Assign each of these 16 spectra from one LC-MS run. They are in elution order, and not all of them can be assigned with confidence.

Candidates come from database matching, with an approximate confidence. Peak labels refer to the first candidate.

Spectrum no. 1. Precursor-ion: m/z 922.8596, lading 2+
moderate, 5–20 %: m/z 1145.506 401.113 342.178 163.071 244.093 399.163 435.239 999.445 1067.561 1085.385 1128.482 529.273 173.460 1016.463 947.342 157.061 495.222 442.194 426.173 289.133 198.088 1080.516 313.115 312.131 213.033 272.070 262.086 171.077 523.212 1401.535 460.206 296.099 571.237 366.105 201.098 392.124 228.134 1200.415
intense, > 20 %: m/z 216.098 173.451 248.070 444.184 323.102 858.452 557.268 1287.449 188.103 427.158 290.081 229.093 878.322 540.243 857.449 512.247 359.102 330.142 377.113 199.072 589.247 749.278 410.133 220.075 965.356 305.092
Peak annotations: y2+ +SG at 163.071 | y3+ +C(+57.02) at 323.102 | y4+ +S at 410.133 | y9+ at 1085.385 | y10+ +D at 1200.415 | y11+ +S at 1287.449 | b2+ +NT at 216.098 | b3+ +N at 330.142 | b4+ +N at 444.184 | b5+ +I at 557.268 | b9+ at 1016.463 | b10+ +E at 1145.506 | y3-H2O+ at 305.092 | y4-H2O+ at 392.124 | y13-NH3++ at 749.278 | b2-H2O+ at 198.088 | b2-NH3+ at 199.072 | b3-H2O+ at 312.131 | b3-NH3+ at 313.115 | b4-H2O+ at 426.173 | b4-NH3+ at 427.158 | b5-NH3+ at 540.243 | b9-NH3+ at 999.445 | b10-NH3+ at 1128.482 | a2+ at 188.103 | a5+ at 529.273 | internal-NN-CO at 201.098 | internal-SC(+57.02)-CO at 220.075 | internal-NI at 228.134 | internal-NN at 229.093 | internal-SC(+57.02) at 248.070 | internal-EC(+57.02)-CO at 262.086 | internal-EC(+57.02)-H2O at 272.070 | internal-EC(+57.02) at 290.081 | internal-NNI at 342.178 | internal-C(+57.02)ES-H2O at 359.102 | internal-C(+57.02)ES at 377.113 | internal-SDKE at 460.206
Top candidate: NTNNISDKEEC(+57.02)ESC(+57.02)SG selected as M+1
Probability: 99%
Modifications: carbamidomethylation on C11 and carbamidomethylation on C14 | Cleavages seen: 11 of 15 | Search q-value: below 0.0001

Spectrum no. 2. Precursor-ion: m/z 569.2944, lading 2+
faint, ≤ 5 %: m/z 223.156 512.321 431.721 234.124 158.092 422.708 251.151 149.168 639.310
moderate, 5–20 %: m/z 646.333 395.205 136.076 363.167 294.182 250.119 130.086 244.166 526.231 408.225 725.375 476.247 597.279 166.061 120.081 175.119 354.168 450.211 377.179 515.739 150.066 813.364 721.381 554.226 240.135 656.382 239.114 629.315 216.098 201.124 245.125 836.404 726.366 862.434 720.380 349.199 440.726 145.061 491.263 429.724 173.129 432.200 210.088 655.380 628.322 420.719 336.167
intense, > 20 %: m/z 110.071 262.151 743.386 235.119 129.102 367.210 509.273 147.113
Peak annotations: y1+ +K at 147.113 | y2+ +F at 294.182 | y3+ +N at 408.225 | y4+ +T at 509.273 | y5+ +H at 646.333 | y6+ +P at 743.386 | y7++ +H at 440.726 | b2+ +GS at 145.061 | b4+ +IH at 395.205 | b6+ +PH at 629.315 | b8++ +TN at 422.708 | y1-H2O+ at 129.102 | y1-NH3+ at 130.086 | y4-H2O+ at 491.263 | y5-H2O+ at 628.322 | y6-H2O+ at 725.375 | y6-NH3+ at 726.366 | y7-H2O+ at 862.434 | y7-H2O++ at 431.721 | b3-H2O+ at 240.135 | a4+ at 367.210 | internal-SI-CO at 173.129 | internal-SI at 201.124 | internal-TN at 216.098 | internal-IH-CO at 223.156 | internal-HP at 235.119 | internal-HT at 239.114 | internal-IH at 251.151 | internal-PHT at 336.167 | internal-TNF at 363.167 | internal-PHTN at 450.211 | internal-PHTNF at 597.279 | imm. H at 110.071 | imm. F at 120.081
Top candidate: GSIHPHTNFK
Probability: 99%
Modifications: none | Cleavages seen: 8 of 9 | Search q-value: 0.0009

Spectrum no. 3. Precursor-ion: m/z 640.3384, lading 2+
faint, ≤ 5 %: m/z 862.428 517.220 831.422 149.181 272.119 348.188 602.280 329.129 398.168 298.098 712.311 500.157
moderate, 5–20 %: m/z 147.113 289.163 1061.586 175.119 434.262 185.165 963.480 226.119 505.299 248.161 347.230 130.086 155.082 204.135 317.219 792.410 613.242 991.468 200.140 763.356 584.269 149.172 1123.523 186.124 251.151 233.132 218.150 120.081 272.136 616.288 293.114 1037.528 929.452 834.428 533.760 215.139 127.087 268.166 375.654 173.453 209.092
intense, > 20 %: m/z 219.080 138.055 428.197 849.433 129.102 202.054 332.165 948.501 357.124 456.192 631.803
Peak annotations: y1+ +K at 147.113 | y2+ +G at 204.135 | y3+ +L at 317.219 | y8+ at 929.452 | y9++ +H at 533.760 | b6+ at 712.311 | y1-H2O+ at 129.102 | y1-NH3+ at 130.086 | y2-H2O+ at 186.124 | a2+ at 185.165
Top candidate: IVHC(+57.02)SDLHLGK selected as M+1
Probability: 90%
Modifications: carbamidomethylation on C4 | Cleavages seen: 6 of 10 | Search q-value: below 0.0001
Probable second peptide in the scan: AM(+15.99)IVGGTEASVTK/2 at m/z 640.33, with b2+ at 219.080 | y2+ at 248.161 | b3+ at 332.165 | y3+ at 347.230 | y4+ at 434.262 | y5+ at 505.299 | y8+ at 792.410 | y9+ at 849.433 | y10+ at 948.501 | y11+ at 1061.586

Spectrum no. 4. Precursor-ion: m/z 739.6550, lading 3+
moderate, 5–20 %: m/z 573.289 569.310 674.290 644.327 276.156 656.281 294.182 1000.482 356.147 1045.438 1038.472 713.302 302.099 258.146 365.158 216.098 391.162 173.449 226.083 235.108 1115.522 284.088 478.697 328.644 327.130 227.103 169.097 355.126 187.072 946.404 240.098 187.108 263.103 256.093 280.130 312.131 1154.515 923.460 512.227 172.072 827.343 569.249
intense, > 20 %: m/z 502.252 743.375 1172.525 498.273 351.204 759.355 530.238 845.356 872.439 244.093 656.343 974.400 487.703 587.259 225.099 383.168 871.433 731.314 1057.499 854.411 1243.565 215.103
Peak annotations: y2+ +FK at 294.182 | y3+ +G at 351.204 | y4+ +F at 498.273 | y5+ +A at 569.310 | y6+ +S at 656.343 | y7+ +S at 743.375 | y8+ +Q at 871.433 | y9+ +E at 1000.482 | y10+ +G at 1057.499 | y11+ +N(+0.98) at 1172.525 | y12+ +A at 1243.565 | b2+ +HS at 225.099 | b3+ +S at 312.131 | b4+ +A at 383.168 | b5+ +F at 530.238 | b6+ +G at 587.259 | b7+ +S at 674.290 | b8+ +G at 731.314 | b9+ +N at 845.356 | b10+ +E at 974.400 | b10++ at 487.703 | b11+ +A at 1045.438 | y8-NH3+ at 854.411 | y11-H2O+ at 1154.515 | b4-H2O+ at 365.158 | b5-H2O+ at 512.227 | b6-H2O+ at 569.249 | b7-H2O+ at 656.281 | b7-H2O++ at 328.644 | b8-H2O+ at 713.302 | b9-H2O+ at 827.343 | b10-H2O++ at 478.697 | a10+ at 946.404 | internal-GN at 172.072 | internal-AN(+0.98) at 187.072 | internal-QS at 216.098 | internal-NE-H2O at 226.083 | internal-NE at 244.093 | internal-N(+0.98)GE-H2O at 284.088 | internal-N(+0.98)GE at 302.099
Top candidate: HSSAFGSGNEAN(+0.98)GEQSSAFGFK
Probability: 99%
Modifications: deamidation on N12 | Cleavages seen: 19 of 21 | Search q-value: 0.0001

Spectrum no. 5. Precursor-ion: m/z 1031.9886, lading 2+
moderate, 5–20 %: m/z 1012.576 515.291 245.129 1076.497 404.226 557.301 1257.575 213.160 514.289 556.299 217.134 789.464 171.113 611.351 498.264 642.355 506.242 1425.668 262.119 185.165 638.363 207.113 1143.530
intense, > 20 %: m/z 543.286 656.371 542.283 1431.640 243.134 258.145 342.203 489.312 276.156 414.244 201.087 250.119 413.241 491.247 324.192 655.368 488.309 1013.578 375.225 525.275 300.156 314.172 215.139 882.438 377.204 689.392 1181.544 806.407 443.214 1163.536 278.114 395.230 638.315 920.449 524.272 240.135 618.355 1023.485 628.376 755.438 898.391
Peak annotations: y2+ +EK at 276.156 | y3+ +T at 377.204 | y4+ +N at 491.247 | y5+ +F at 638.315 | y7+ +PF at 882.438 | y10+ +SSS at 1143.530 | y11+ +N at 1257.575 | b2+ +NY at 278.114 | b7+ at 806.407 | b8+ +N at 920.449 | b11+ +SSS at 1181.544 | b13+ +PF at 1425.668 | y2-H2O+ at 258.145 | b10-H2O+ at 1076.497 | b11-H2O+ at 1163.536 | a2+ at 250.119 | parent-NH3++ at 1023.485 | internal-PFFN at 506.242
Top candidate: NYGTDK(+14.02)LNSSSPFFNTEK
Probability: 30%
Other candidates: NYGTD(+14.02)KLNSSSPFFNTEK - 5%; other - 65%

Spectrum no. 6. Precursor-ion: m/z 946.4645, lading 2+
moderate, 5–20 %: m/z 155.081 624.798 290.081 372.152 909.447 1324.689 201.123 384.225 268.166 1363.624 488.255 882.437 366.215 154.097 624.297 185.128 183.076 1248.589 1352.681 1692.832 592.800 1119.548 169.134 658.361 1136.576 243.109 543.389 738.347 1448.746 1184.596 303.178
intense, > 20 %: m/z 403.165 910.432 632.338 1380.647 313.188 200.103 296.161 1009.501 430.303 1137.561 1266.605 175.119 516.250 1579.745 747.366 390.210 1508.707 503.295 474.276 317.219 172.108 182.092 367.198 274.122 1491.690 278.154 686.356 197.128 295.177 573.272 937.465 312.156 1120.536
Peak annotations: y1+ +R at 175.119 | y2+ +Q at 303.178 | y3+ +S at 390.210 | y4+ +L at 503.295 | y5+ +E at 632.338 | y6+ +N(+0.98) at 747.366 | y7+ +Y at 910.432 | y8+ +V at 1009.501 | y9+ +Q at 1137.561 | y10+ +E at 1266.605 | y11+ +N at 1380.647 | y12+ +Q at 1508.707 | y13+ +A at 1579.745 | y14+ +L at 1692.832 | y15++ +A at 882.437 | b2+ +QA at 200.103 | b3+ +L at 313.188 | b4+ +A at 384.225 | y9-H2O+ at 1119.548 | y9-NH3+ at 1120.536 | y10-H2O+ at 1248.589 | y10-H2O++ at 624.798 | y11-NH3+ at 1363.624 | y12-NH3+ at 1491.690 | b2-H2O+ at 182.092 | b2-NH3+ at 183.076 | b3-H2O+ at 295.177 | b3-NH3+ at 296.161 | b4-H2O+ at 366.215 | b4-NH3+ at 367.198 | b7-NH3+ at 738.347 | a2+ at 172.108 | parent-H2O++ at 937.465 | internal-AL at 185.128 | internal-LS at 201.123 | internal-QN at 243.109 | internal-QNE at 372.152
Top candidate: QALAQNEQVYN(+0.98)ELSQR
Probability: 99%
Modifications: deamidation on N11 | Cleavages seen: 15 of 15 | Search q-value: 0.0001

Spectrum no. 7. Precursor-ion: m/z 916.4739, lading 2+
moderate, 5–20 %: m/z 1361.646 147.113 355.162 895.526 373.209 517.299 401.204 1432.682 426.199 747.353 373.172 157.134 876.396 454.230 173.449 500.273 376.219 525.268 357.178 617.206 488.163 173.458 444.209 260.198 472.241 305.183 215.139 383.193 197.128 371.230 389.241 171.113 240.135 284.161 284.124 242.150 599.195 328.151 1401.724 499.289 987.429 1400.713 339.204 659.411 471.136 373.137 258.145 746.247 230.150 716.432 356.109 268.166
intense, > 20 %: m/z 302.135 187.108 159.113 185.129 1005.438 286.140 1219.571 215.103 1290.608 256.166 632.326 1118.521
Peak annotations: y1+ +K at 147.113 | y3+ +GT at 305.183 | y4+ +A at 376.219 | y7+ +GLL at 659.411 | y8+ +G at 716.432 | b2+ +AL at 185.129 | b3+ +A at 256.166 | y2-H2O+ at 230.150 | a2+ at 157.134
Top candidate: ALAAGGDC(+57.02)VM(+57.02)LGGLLAGTK
Probability: 30%
Other candidates: other - 70%

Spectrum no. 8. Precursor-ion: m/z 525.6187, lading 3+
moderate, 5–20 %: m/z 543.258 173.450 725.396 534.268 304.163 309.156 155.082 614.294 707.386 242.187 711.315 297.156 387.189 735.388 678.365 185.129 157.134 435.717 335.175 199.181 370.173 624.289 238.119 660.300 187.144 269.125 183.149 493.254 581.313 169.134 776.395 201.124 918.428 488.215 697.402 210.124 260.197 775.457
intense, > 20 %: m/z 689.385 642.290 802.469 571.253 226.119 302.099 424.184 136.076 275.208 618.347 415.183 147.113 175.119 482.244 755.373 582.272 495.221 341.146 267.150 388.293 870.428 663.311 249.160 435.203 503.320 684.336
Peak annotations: y1+ +K at 147.113 | y2+ +K at 275.208 | y3+ +L at 388.293 | y4+ +D at 503.320 | y5+ +D at 618.347 | y6+ +A at 689.385 | y7+ +I at 802.469 | b2+ +AT(-18.01) at 155.082 | b7+ at 660.300 | b3-H2O+ at 238.119 | b4-H2O+ at 309.156 | b6-H2O+ at 495.221 | b7-H2O+ at 642.290 | b8-H2O+ at 755.373 | internal-ADD at 302.099 | internal-IADD at 415.183
Top candidate: AT(-18.01)TAADFIIADDLKK
Probability: 65%
Other candidates: ATT(-18.01)AADFIIADDLKK - 20%

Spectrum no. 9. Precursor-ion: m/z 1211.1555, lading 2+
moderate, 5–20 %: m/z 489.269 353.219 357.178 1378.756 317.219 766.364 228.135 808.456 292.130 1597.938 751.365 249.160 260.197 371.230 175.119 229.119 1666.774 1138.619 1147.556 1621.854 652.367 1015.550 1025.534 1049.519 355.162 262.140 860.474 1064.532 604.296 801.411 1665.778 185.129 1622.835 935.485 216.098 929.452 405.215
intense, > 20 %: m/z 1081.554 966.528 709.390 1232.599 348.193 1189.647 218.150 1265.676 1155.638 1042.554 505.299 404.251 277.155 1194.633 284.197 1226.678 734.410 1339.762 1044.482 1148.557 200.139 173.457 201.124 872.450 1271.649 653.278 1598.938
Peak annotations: y2+ +AK at 218.150 | y3+ +V at 317.219 | y4+ +S at 404.251 | y5+ +T at 505.299 | y6+ +F at 652.367 | y7+ +G at 709.390 | y8+ +V at 808.456 | y10+ +GT at 966.528 | y11+ +N(+0.98) at 1081.554 | y12+ +I at 1194.633 | y13+ +A at 1265.676 | y14+ +I at 1378.756 | b3+ +KLE at 371.230 | b7+ at 801.411 | b8+ +A at 872.450 | b10+ +GL at 1042.554 | b11+ +I at 1155.638 | b12+ +A at 1226.678 | b13+ +I at 1339.762 | y2-H2O+ at 200.139 | y2-NH3+ at 201.124 | y11-NH3+ at 1064.532 | b3-H2O+ at 353.219 | b11-NH3+ at 1138.619 | internal-IA at 185.129 | internal-TN at 216.098 | internal-IN(+0.98) at 229.119 | internal-GLI at 284.197 | internal-AIN(+0.98)G at 357.178 | internal-TVGF at 405.215
Top candidate: KLETNTNAGLIAIN(+0.98)GTVGFTSVAK selected as M+1
Probability: 90%
Modifications: deamidation on N14 | Cleavages seen: 15 of 23

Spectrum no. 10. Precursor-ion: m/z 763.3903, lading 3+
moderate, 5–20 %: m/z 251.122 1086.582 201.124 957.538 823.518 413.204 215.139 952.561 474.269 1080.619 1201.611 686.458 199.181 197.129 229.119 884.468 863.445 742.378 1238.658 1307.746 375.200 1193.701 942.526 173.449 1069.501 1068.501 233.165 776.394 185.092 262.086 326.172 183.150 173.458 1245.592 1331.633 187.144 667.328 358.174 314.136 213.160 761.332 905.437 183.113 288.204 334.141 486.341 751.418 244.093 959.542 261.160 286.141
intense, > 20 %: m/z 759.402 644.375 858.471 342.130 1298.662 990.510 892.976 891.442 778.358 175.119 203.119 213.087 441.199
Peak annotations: y1+ +R at 175.119 | y3+ +AE at 375.200 | y4+ +V at 474.269 | y6+ +GL at 644.375 | y7+ +N(+0.98) at 759.402 | y8+ +V at 858.471 | y9+ +V at 957.538 | y10+ +E at 1086.582 | y11+ +D at 1201.611 | y12+ +P at 1298.662 | b7+ at 778.358 | b8+ +L at 891.442 | b9+ +V at 990.510 | b12+ +PDE at 1331.633 | y3-NH3+ at 358.174 | y7-NH3+ at 742.378 | b7-NH3+ at 761.332 | a8+ at 863.445 | internal-PD-CO at 185.092 | internal-VP at 197.129 | internal-EV-CO at 201.124 | internal-PD at 213.087 | internal-LV at 213.160 | internal-EV at 229.119 | internal-DAG at 244.093 | internal-N(+0.98)GL at 286.141 | internal-PDE at 342.130 | internal-VPDE at 441.199
Top candidate: KFMDAGQLVPDEVVN(+0.98)GLVAER
Probability: 99%
Modifications: deamidation on N15 | Cleavages seen: 12 of 20 | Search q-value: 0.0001

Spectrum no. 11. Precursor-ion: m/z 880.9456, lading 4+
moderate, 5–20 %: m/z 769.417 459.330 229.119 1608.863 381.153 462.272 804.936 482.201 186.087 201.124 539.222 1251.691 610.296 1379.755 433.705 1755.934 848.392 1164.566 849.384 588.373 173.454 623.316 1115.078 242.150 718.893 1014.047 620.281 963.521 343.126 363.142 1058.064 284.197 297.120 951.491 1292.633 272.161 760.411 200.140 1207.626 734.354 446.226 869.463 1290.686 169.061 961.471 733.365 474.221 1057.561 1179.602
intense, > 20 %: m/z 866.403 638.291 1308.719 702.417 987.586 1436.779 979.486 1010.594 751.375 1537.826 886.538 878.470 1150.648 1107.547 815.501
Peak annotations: y4+ at 459.330 | y5+ +E at 588.373 | y6+ +N at 702.417 | y7+ +I at 815.501 | y8+ +A at 886.538 | y9+ +T at 987.586 | y10+ +Y at 1150.648 | y11+ +T at 1251.691 | y12+ +G at 1308.719 | y13+ +A at 1379.755 | y14+ +G at 1436.779 | y14++ at 718.893 | y15+ +T at 1537.826 | y15++ at 769.417 | y16+ +A at 1608.863 | y16++ at 804.936 | y17+ +F at 1755.934 | y17++ at 878.470 | y19++ +GI at 963.521 | y20++ +T at 1014.047 | y21++ +S at 1057.561 | y24++ +GEN at 1207.626 | b3+ +NEH at 381.153 | b4+ +T at 482.201 | b5+ +G at 539.222 | b6+ +V at 638.291 | b7+ +I at 751.375 | b8+ +D at 866.403 | b8++ at 433.705 | b9+ +L at 979.486 | b10+ +Q at 1107.547 | b11+ +G at 1164.566 | y15-H2O++ at 760.411 | y17-H2O++ at 869.463 | b3-H2O+ at 363.142 | b6-H2O+ at 620.281 | b7-H2O+ at 733.365 | b7-NH3+ at 734.354 | b8-H2O+ at 848.392 | b8-NH3+ at 849.384 | b9-H2O+ at 961.471 | a6+ at 610.296 | a9+ at 951.491 | internal-QG at 186.087 | internal-GK(+14.02) at 200.140 | internal-ID-CO at 201.124 | internal-ID at 229.119 | internal-LQ at 242.150 | internal-TGI at 272.161 | y21++ 13C at 1058.064
Top candidate: NEHTGVIDLQGENSTGIFATGAGTYTAINEGK(+14.02)IK
Probability: 80%
Other candidates: NEHTGVIDLQGENSTGIFATGAGTYTAINEGKIK(+14.02) - 5%; other - 15%

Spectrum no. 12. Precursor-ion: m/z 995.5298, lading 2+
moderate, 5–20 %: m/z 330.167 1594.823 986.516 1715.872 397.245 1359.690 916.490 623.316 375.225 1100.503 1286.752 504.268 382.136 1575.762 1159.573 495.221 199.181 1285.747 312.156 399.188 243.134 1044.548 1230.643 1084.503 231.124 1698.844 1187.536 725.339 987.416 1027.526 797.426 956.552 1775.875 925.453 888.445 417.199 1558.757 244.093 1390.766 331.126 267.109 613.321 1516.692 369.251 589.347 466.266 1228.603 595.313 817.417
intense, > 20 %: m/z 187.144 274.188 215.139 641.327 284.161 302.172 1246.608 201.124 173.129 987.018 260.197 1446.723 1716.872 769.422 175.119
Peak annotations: y1+ +R at 175.119 | y2+ +V at 274.188 | b8+ at 797.426 | b16+ at 1715.872 | b16-NH3+ at 1698.844 | parent-NH3++ at 986.516 | parent-NH3++ 13C at 987.018 | b16+ 13C at 1716.872
Top candidate: RLGNVGAEITQLAYNDVR selected as M+1
Probability: 55%
Other candidates: other - 45%

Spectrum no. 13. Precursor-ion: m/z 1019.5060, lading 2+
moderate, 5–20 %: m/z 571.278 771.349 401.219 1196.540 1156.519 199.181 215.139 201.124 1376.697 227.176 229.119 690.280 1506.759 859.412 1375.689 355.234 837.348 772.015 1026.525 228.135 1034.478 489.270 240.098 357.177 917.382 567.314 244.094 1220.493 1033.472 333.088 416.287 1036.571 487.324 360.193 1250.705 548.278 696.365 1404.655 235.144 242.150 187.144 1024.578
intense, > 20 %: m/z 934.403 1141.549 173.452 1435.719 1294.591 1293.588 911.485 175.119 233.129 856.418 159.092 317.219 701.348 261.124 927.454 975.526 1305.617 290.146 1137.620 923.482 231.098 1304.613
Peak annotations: y1+ +R at 175.119 | y6+ at 548.278 | y11+ at 975.526 | y15+ at 1435.719 | y16+ +A at 1506.759 | b2+ +TL at 215.139 | b3+ +W at 401.219 | a2+ at 187.144 | imm. W at 159.092
Top candidate: TLWMAPAYEGTGVIAGSASR
Probability: 75%
Other candidates: other - 25%

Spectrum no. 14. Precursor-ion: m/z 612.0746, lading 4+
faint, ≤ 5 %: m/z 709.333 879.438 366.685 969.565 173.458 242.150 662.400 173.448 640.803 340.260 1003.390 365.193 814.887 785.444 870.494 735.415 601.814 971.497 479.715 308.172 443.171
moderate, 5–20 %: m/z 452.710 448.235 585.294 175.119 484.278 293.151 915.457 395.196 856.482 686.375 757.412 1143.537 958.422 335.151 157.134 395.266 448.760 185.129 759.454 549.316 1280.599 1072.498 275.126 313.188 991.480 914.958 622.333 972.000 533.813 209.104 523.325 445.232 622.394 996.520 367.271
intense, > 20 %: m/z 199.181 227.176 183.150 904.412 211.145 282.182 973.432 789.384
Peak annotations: no assignments
Top candidate: unassigned

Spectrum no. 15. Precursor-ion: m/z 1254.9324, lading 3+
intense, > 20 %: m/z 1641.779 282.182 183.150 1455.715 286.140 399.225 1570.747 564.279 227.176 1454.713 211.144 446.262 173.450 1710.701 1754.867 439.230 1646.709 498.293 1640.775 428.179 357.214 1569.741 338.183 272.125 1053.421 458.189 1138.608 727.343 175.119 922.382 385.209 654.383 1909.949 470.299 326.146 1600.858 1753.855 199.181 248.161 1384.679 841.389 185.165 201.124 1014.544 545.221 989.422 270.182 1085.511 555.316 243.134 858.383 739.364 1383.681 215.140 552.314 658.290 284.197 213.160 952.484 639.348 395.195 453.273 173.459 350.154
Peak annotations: y2+ +TK at 248.161 | y3+ +M(+15.99) at 395.195 | y7+ at 922.382 | y8+ +M at 1053.421 | y14+ at 1710.701 | b2+ +LL at 227.176 | b9+ at 1014.544 | y7-CH4SO+ at 858.383 | y8-CH4SO+ at 989.422 | y14-CH4SO+ at 1646.709 | a2+ at 199.181
Top candidate: LLMFAPNNIISPSSGEPIAVPSQDMVMGC(+57.02)FYM(+15.99)TK selected as M+1
Probability: 60%
Other candidates: other - 40%

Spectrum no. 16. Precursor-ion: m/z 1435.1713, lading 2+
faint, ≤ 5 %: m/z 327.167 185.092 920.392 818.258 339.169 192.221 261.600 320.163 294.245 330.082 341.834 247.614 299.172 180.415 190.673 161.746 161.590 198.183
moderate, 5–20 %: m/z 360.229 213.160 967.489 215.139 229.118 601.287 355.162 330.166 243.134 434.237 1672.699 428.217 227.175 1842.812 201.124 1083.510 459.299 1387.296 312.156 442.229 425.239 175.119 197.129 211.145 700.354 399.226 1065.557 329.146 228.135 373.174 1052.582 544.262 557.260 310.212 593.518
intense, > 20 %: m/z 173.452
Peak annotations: y1+ +R at 175.119 | y4+ +TAS at 434.237 | y9+ at 1083.510 | y14+ at 1672.699 | y16+ +GL at 1842.812 | b4+ at 373.174 | b6+ +VE at 601.287 | b7+ +V at 700.354 | b4-H2O+ at 355.162
Top candidate: VGDTVEVLITGLSEEEDDQ(+0.98)EYITASR
Probability: 25%
Other candidates: other - 75%

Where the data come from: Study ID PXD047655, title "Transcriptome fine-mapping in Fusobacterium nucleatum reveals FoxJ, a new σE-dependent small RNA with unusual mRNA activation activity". The sample comes from Fusobacterium nucleatum subsp. nucleatum ATCC 23726. The study maps transcript 5' and 3' ends in Fusobacterium nucleatum and characterises FoxJ, a sigma E-dependent small RNA. Proteomics compared cells overexpressing FoxJ from a plasmid with empty-plasmid controls, by analysis of an excised SDS gel band and by label-free total proteome analysis. Sample details: strain: ATCC 23726; material: cells; genome: NZ_CP028109.1. Protease used: trypsin. The instrument in this experiment was Orbitrap Fusion; ions were fragmented by HCD.